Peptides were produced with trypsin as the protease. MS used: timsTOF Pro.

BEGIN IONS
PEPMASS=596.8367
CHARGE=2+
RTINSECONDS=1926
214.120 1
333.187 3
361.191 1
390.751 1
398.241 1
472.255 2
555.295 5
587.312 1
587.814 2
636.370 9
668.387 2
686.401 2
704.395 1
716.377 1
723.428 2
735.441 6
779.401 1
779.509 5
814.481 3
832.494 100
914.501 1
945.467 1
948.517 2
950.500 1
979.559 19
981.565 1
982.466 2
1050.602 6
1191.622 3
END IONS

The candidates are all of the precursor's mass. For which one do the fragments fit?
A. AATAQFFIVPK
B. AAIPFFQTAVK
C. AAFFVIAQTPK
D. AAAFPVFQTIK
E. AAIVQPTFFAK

The answer is AAAFPVFQTIK, option D.

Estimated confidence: 99%
Assignments:
b3 214.120
b4 361.191
int(PVFQ) 472.255
y5 636.370
y6 735.441
y7-H2O 814.481
y7 832.494
y8 979.559
y9 1050.602